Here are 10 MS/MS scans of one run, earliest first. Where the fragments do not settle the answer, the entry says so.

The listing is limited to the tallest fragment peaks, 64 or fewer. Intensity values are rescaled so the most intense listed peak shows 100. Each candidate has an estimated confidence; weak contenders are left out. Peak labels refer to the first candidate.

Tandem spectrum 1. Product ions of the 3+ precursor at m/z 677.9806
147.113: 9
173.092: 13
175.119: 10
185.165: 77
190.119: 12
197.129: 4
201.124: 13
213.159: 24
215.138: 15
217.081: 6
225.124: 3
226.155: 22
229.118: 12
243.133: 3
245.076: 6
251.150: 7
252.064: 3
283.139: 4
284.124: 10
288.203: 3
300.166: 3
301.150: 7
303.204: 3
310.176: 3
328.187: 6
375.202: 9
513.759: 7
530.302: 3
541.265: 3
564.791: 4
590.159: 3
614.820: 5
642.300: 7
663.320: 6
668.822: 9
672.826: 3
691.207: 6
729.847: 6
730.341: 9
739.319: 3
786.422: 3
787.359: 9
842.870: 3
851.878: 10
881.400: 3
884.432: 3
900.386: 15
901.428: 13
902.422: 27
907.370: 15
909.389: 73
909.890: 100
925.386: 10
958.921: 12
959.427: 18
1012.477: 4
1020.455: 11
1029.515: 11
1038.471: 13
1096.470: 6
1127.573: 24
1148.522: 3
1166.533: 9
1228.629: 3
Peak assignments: y1 at 147.113 | a2 at 185.165 | b2 at 213.159 | internal DT at 217.081 | internal PK at 226.155 | internal DE at 245.076 | y2 at 310.176 | b3 at 328.187 | y5 at 541.265 | y11++ at 614.820 | y6 at 642.300 | y12-H2O++ at 663.320 | y13++ at 729.847 | y14++ at 787.359 | y15-H2O++ at 842.870 | y15++ at 851.878 | y16-H2O++ at 900.386 | y8 at 902.422 | y16++ at 909.389 | y16++ isotope at 909.890 | y17++ at 958.921 | y17++ isotope at 959.427 | y10 at 1127.573 | y11 at 1228.629
Interpretation: LVDEDDDTPKPYTSSGYK selected as M+2
Assignment confidence: 99%
Modified residues: none
Cleavages seen: 12 of 17
Stretches of unproven order: P9-K10, P11-Y12, S14-G16

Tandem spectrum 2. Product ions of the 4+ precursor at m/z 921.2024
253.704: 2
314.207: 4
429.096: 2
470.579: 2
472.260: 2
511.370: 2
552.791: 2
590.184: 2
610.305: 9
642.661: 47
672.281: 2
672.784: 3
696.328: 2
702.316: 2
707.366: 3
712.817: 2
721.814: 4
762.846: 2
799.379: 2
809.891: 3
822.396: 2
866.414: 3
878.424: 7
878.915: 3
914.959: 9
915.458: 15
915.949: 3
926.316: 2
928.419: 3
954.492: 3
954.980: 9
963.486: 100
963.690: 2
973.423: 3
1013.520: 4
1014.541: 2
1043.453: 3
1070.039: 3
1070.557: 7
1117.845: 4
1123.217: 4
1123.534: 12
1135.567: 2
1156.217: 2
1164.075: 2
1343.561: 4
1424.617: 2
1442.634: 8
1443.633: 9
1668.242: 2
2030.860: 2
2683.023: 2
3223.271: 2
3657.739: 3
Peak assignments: b3 at 314.207 | y11++ at 552.791 | y12++ at 610.305 | y19+++ at 642.661 | y14++ at 696.328 | y16++ at 809.891 | b16++ at 878.424 | y18++ at 914.959 | y18++ isotope at 915.458 | y19-NH3++ at 954.980 | y19++ at 963.486 | b9 at 1013.520 | y21++ at 1070.039 | y33+++ at 1156.217
Interpretation: TIVPEEKESVEDGENVPPLNLGDDRPATSGTATSR selected as M+1
Assignment confidence: 90%
Modified residues: none
Cleavages seen: 10 of 34
Stretches of unproven order: T1-I2, P4-S9, V10-E14, N15-V16, P18-L19, N20-L21, G22-D23, R25-R35

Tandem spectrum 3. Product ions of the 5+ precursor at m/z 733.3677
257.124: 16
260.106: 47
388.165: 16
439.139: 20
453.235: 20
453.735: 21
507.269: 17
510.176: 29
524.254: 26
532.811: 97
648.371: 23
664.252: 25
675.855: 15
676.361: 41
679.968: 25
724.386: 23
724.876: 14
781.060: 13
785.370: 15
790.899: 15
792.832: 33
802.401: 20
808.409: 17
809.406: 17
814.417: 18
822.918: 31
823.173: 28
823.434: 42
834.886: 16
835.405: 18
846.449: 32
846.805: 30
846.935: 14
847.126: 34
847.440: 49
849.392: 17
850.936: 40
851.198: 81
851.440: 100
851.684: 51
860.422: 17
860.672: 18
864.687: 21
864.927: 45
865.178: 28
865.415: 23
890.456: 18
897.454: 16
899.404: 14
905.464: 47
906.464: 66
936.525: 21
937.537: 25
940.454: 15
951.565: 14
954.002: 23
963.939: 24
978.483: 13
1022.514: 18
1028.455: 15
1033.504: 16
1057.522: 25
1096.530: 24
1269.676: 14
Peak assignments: b2 at 260.106 | y8++ at 532.811 | y11++ at 676.361 | y12-H2O++ at 724.876 | y13++ at 790.899 | b15++ at 809.406 | y22+++ at 846.449 | y14++ at 847.440 | y16++ at 954.002 | y17++ at 1022.514
Interpretation: C[Carbamidomethyl]VLGAQ[Deamidated]HPEMPPVVTHNVLNDATDPILC[Carbamidomethyl]HIRR selected as M+2
Assignment confidence: 35%
Other candidates: C[Carbamidomethyl]VLGAQHPEMPPVVTHNVLNDATDPILC[Carbamidomethyl]HIRR selected as M+3, 30%; C[Carbamidomethyl]VLGAQHPEMPPVVTHN[Deamidated]VLNDATDPILC[Carbamidomethyl]HIRR selected as M+2, 25%
Deamidation and a 13C precursor both add about 1 Da.

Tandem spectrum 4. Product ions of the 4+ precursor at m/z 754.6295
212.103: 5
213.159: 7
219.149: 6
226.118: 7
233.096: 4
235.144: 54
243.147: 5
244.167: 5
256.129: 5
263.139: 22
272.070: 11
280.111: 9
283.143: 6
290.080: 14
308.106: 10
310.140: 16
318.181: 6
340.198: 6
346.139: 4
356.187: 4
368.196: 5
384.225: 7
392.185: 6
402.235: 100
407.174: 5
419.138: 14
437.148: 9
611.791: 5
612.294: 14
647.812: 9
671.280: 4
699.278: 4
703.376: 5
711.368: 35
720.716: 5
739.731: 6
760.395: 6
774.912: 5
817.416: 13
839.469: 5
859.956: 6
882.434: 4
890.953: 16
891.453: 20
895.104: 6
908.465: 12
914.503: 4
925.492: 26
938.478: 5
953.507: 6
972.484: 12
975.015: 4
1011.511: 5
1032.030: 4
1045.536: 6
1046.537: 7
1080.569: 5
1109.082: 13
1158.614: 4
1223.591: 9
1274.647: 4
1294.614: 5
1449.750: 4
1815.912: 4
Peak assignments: internal PN at 212.103 | internal TM at 233.096 | a2 at 235.144 | internal NK at 243.147 | internal PGT at 256.129 | b2 at 263.139 | internal EC[Carbamidomethyl]-H2O at 272.070 | internal C[Carbamidomethyl]F-CO at 280.111 | internal EC[Carbamidomethyl] at 290.080 | internal C[Carbamidomethyl]F at 308.106 | internal PPD at 310.140 | internal NKP at 340.198 | y7++ at 356.187 | internal VGPN at 368.196 | y4-H2O at 384.225 | b3 at 392.185 | y4 at 402.235 | internal C[Carbamidomethyl]FV at 407.174 | internal EC[Carbamidomethyl]F-H2O at 419.138 | internal EC[Carbamidomethyl]F at 437.148 | b5 at 699.278 | y7 at 711.368 | y20+++ at 720.716 | y21+++ at 739.731 | y14++ at 774.912 | y8 at 839.469 | y16++ at 859.956 | y17++ at 925.492 | y9 at 953.507 | y18++ at 975.015 | y19++ at 1032.030 | y20++ at 1080.569 | y21++ at 1109.082 | y22++ at 1158.614
Interpretation: YVEC[Carbamidomethyl]FVGPNVMAVHTMLINKPPDPGTK selected as M+1
Assignment confidence: 99%
Modified residues: carbamidomethylation on C4
Cleavages seen: 14 of 26
Stretches of unproven order: Y1-V2, C4-F5, A12-V13, H14-I18, P21-D23, P24-K27

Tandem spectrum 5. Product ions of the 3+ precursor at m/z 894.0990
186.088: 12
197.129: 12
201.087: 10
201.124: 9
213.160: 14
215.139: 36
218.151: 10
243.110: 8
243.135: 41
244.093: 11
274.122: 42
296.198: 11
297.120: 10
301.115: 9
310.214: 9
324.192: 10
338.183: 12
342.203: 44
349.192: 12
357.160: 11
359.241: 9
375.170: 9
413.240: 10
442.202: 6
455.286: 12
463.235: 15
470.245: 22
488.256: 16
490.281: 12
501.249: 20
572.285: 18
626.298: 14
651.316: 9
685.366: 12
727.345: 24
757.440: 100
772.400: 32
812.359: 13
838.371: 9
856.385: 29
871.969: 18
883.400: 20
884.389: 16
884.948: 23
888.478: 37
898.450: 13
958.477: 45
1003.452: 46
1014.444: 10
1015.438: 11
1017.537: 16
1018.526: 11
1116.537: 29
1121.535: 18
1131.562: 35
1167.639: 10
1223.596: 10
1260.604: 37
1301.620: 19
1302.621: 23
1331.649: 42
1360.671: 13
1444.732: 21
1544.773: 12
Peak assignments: y2-NH3 at 201.124 | y2 at 218.151 | internal DGA at 244.093 | b2 at 274.122 | internal GDGA at 301.115 | y3 at 349.192 | internal C[Carbamidomethyl]LT-H2O at 357.160 | internal C[Carbamidomethyl]LT at 375.170 | y4 at 463.235 | b4-H2O at 470.245 | b4 at 488.256 | y5 at 626.298 | y11++ at 651.316 | y6 at 727.345 | y7-H2O at 838.371 | y7 at 856.385 | y8 at 1003.452 | y9 at 1116.537 | y11 at 1301.620 | y11 isotope at 1302.621
Interpretation: IC[Carbamidomethyl]LTLYGDGAANQGQLFETYNMAK selected as M+2
Assignment confidence: 80%
Other candidates: other, 20%

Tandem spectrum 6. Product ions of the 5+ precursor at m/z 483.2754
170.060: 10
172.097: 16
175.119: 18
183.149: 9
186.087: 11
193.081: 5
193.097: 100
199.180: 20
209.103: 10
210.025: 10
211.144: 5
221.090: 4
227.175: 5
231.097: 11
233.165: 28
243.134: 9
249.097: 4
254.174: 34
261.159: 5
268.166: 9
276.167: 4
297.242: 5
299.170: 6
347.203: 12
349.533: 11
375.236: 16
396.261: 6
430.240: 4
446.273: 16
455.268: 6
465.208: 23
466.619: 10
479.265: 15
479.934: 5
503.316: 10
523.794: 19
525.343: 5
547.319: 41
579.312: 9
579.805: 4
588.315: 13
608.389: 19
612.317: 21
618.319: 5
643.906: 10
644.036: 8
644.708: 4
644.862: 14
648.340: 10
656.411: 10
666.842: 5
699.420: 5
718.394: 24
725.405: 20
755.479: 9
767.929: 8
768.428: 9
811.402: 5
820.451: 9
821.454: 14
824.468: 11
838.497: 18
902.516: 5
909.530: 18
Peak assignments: y1 at 175.119 | internal PL-CO at 183.149 | a2 at 193.097 | internal LI-CO at 199.180 | internal HA at 209.103 | internal PL at 211.144 | b2 at 221.090 | internal LI at 227.175 | internal FL-CO at 233.165 | internal LE at 243.134 | internal FL at 261.159 | internal GPL at 268.166 | y2 at 276.167 | y3 at 347.203 | y9+++ at 349.533 | internal LKGP at 396.261 | y11+++ at 430.240 | internal FLKG at 446.273 | y8++ at 455.268 | y12+++ at 479.265 | y9++ at 523.794 | y10-H2O++ at 579.312 | y10-NH3++ at 579.805 | y10++ at 588.315 | y5 at 612.317 | y17+++ at 644.036 | y11++ at 644.862 | b6-H2O at 648.340 | y12++ at 718.394 | y6 at 725.405 | y13++ at 767.929 | y13++ isotope at 768.428 | y7-NH3 at 821.454 | y14++ at 824.468 | y7 at 838.497 | y8 at 909.530
Interpretation: GYFLKGPLVFLEHALIQHATR selected as M+2
Assignment confidence: 99%
Modified residues: none
Cleavages seen: 15 of 20
Stretches of unproven order: G1-Y2, F3-L4, K5-P7, Q17-H18

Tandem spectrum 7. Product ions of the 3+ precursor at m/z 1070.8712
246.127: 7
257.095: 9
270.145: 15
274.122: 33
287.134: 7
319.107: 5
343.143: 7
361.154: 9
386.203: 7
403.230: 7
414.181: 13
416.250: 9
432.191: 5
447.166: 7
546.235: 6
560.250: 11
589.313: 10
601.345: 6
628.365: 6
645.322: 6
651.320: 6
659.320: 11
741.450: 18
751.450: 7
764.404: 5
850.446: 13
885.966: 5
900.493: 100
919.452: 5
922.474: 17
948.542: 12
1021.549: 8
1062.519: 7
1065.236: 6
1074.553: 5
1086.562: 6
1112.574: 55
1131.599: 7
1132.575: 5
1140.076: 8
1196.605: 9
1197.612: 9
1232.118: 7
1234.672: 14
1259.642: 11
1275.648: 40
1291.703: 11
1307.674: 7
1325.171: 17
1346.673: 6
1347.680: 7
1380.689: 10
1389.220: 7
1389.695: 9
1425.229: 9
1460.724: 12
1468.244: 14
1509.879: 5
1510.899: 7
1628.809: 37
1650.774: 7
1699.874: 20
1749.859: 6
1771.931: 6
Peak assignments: a2 at 246.127 | b2 at 274.122 | internal SAQ at 287.134 | internal C[Carbamidomethyl]SA at 319.107 | b3-H2O at 343.143 | b3 at 361.154 | y3-NH3 at 386.203 | y3 at 403.230 | b4-H2O at 414.181 | b4 at 432.191 | internal C[Carbamidomethyl]SAQ at 447.166 | b5 at 560.250 | y4 at 589.313 | b6 at 659.320 | y7 at 900.493 | y9 at 1112.574 | y21++ at 1196.605 | y22++ at 1232.118 | y10 at 1259.642 | y23++ at 1275.648 | y24++ at 1325.171 | y11 at 1346.673 | y11 isotope at 1347.680 | y25-NH3++ at 1380.689 | y12 at 1460.724 | y27++ at 1468.244 | y14 at 1628.809
Interpretation: LC[Carbamidomethyl]SAQVSALNQISHAPANSFPDPTLWLDR selected as M+2
Assignment confidence: 99%
Modified residues: carbamidomethylation on C2
Cleavages seen: 15 of 28
Stretches of unproven order: L1-C2, L9-A15, P16-A17, P21-D22, P23-L25, L27-R29

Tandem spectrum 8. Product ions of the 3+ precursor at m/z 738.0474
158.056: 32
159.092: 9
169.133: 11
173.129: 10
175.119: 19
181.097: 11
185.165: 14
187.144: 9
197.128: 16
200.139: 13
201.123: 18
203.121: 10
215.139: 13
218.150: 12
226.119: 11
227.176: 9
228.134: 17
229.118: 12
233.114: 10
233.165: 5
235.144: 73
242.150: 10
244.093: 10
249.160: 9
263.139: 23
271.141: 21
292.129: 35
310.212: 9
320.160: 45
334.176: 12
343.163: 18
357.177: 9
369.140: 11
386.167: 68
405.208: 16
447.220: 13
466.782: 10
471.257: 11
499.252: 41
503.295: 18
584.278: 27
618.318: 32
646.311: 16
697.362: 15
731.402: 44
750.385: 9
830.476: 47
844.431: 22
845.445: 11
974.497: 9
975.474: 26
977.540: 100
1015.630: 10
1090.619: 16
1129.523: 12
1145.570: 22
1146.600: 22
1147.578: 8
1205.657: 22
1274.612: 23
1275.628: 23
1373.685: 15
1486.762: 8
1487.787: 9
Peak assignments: y2-H2O at 200.139 | y2-NH3 at 201.123 | y2 at 218.150 | a2 at 235.144 | b2 at 263.139 | b3 at 320.160 | internal YGL at 334.176 | y4 at 447.220 | y5 at 584.278 | y6 at 697.362 | y7 at 844.431 | y17++ at 974.497 | y8 at 975.474 | y10 at 1145.570 | y11 at 1274.612 | y12 at 1373.685 | y13 at 1486.762
Interpretation: VYGLYQLVEGLMFLHNDAK selected as M+2
Assignment confidence: 98%
Modified residues: none
Cleavages seen: 12 of 18
Stretches of unproven order: V1-Y2, L4-Q6, G10-L11, N16-D17, A18-K19

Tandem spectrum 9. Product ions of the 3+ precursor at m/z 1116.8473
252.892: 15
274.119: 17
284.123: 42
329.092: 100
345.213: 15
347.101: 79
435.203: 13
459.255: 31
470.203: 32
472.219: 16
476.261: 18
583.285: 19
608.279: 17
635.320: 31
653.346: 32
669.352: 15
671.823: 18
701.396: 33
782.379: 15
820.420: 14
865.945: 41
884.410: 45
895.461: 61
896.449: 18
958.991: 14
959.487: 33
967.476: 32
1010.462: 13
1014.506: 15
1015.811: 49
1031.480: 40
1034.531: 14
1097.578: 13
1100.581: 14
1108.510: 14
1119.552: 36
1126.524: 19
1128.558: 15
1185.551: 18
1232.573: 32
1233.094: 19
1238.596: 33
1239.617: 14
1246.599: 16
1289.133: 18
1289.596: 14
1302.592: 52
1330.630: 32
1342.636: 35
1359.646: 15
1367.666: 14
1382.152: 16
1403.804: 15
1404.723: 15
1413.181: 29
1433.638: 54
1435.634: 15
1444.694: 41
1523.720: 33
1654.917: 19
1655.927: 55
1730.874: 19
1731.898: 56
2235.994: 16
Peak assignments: a2 at 274.119 | internal PGE at 284.123 | y3 at 435.203 | internal WPGE at 470.203 | internal WPST at 472.219 | internal PGEWI at 583.285 | y5 at 635.320 | y6 at 782.379 | y15++ at 865.945 | b7 at 884.410 | y7 at 895.461 | y16++ at 958.991 | y16++ isotope at 959.487 | y8-H2O at 1014.506 | y9 at 1119.552 | y20++ at 1232.573 | y21++ at 1289.133 | y22++ at 1382.152 | y25++ at 1523.720 | y15 at 1730.874
Interpretation: DWPGEWIC[Carbamidomethyl]EEQ[Deamidated]WPSTNIVSHLFSLC[Carbamidomethyl]QK selected as M+1
Assignment confidence: 70%
Other candidates: DWPGEWIC[Carbamidomethyl]EEQWPSTNIVSHLFSLC[Carbamidomethyl]QK selected as M+2, 20%
Deamidation and a 13C precursor both add about 1 Da.
Another precursor seems to contribute: EGC[Carbamidomethyl]LPGTFIHPSYVQDIMGDVFGM[Oxidation]GFGPFR/3 at m/z 1116.52, with b3 at 347.101 | y4 at 476.261 | y9 at 1031.480 | y12 at 1302.592 | y13 at 1433.638

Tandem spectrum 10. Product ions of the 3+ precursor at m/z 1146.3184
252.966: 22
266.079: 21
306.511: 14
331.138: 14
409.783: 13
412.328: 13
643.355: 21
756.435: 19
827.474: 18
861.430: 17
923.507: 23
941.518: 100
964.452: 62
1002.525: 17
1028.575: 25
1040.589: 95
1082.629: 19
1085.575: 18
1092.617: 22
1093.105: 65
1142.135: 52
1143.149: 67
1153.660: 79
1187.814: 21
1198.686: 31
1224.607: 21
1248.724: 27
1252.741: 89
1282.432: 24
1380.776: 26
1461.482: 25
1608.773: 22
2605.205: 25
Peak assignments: y6 at 643.355 | y7 at 756.435 | y8 at 827.474 | b16++ at 923.507 | y9 at 941.518 | b18++ at 1028.575 | y10 at 1040.589 | b19++ at 1092.617 | b20++ at 1142.135 | y11 at 1153.660 | b21++ at 1198.686 | y12 at 1252.741 | y13 at 1380.776
Interpretation: IIKHSFEIIHLLTGENPLQVLVNAIINSGPR selected as M+1
Assignment confidence: 90%
Modified residues: none
Cleavages seen: 9 of 30
Stretches of unproven order: I1-N16, P17-L18, I26-R31

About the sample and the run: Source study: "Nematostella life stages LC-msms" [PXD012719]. Sampled organism(s): Nematostella vectensis. enzyme=trypsin. The peptide ions were fragmented by HCD; the mass spectrometer was Q Exactive.